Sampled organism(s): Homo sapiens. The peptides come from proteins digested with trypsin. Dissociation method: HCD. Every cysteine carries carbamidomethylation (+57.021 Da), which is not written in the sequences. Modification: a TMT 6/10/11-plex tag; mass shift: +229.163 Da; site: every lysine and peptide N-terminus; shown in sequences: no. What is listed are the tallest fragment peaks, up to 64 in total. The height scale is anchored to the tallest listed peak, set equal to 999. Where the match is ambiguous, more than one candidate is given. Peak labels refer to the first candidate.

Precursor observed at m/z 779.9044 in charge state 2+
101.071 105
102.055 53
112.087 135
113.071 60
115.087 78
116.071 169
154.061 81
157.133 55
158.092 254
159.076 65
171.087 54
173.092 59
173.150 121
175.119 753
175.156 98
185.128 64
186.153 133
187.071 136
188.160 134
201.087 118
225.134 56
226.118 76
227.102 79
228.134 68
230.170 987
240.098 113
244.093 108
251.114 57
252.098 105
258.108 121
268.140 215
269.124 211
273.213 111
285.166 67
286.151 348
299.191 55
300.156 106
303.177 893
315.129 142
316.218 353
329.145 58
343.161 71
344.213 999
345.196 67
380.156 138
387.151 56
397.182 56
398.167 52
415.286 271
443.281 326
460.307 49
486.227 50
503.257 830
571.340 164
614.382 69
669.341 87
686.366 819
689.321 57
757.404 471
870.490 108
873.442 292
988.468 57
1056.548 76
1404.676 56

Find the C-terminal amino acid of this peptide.
Arginine (R).

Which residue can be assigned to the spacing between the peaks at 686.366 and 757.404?
Gap 71.038: alanine (A), residue mass 71.037.

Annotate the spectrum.
b1 344.213
intact tag 230.170
y2 303.177
y4 503.257
b4 686.366
y1 175.119
b5 757.404
a1 316.218
y2-NH3 286.151
b2 443.281
y8 873.442
a2 415.286
y1-NH3 158.092
b3 571.340
internal QDA 315.129
internal DA 187.071
R-NH3 immonium 112.087
internal EQ 258.108
internal AE 201.087
internal EQ-H2O 240.098
b6 870.490
internal QD 244.093
internal DAI 300.156
Q immonium 101.071
b4-NH3 669.341
b8 1056.548
internal VQD 343.161
internal VQ 228.134
y2-H2O 285.166
internal DA-CO 159.076
internal AI 185.128
internal AE-CO 173.092
internal AEQ 329.145
y9 988.468
y6 689.321
internal ADAE 387.151
internal AI-CO 157.133
E immonium 102.055
y4-NH3 486.227

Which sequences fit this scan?
1. NVQDAIADAEQR - 0.99

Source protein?
Keratin, type II cytoskeletal 2 epidermal (KRT2, P35908), residues 419 to 430.

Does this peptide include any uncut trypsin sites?
Count: 0.